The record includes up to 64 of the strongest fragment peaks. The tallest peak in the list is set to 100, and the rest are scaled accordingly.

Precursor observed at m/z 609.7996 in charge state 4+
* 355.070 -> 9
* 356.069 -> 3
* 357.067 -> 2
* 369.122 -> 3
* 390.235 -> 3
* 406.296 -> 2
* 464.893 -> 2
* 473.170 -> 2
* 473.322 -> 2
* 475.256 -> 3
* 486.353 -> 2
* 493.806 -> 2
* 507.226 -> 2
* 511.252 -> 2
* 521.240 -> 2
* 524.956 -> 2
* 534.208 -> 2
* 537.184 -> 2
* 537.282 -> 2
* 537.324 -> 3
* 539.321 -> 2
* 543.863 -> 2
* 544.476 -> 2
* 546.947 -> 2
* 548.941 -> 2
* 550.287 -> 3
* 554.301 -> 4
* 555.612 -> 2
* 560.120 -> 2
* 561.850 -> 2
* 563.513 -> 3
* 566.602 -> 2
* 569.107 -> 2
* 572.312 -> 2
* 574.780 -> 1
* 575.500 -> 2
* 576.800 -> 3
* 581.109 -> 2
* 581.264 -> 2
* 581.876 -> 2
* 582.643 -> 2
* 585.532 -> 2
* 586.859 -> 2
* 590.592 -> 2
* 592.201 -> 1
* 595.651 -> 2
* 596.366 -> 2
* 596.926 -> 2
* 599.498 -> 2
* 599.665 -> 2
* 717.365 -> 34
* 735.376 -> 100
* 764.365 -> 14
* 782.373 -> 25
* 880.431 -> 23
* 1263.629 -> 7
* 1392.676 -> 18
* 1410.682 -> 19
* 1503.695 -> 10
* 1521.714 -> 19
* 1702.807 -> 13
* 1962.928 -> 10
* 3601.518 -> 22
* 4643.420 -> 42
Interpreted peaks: 390.235 is y3, 782.373 is y6, 576.800 is y9 2+, 1410.682 is y11, 475.256 is b4, 572.312 is b5, 735.376 is b6, 764.365 is y6-H2O, 511.252 is y8-H2O 2+, 1263.629 is y10-H2O, 1392.676 is y11-H2O, 1521.714 is y12-NH3, 554.301 is b5-H2O, 717.365 is b6-H2O, 880.431 is b7-H2O, 521.240 is int(KYND)
Best hit: TPIYPYYQEELEKYNDKDK
Confidence: strong, 90%
Close rivals: -
Modifications: none; Formula: C112H162N24O37; Precursor mass error: +6.6 ppm; Intensity explained: 60%; Backbone bonds with an ion: 7 of 18; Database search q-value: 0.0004; Protein's organism: Clostridioides difficile; Order taken from the database: T1-Y4, Y7-Q8, L11-K13, Y14-D16, K17-K19

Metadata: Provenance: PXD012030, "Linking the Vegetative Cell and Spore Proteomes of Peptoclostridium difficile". Organism of origin: Clostridioides difficile 630. Bead-beating lysis, reduction/alkylation, Lys-C/trypsin digestion, C18 desalting, ZIC-HILIC fractionation into 10 fractions; nanoLC C18 (120 min gradient) on Apex Ultra 7 T FT-ICR, data-dependent MS/MS; 15N metabolic labelling of vegetative cells. Enzyme used for proteolysis: trypsin.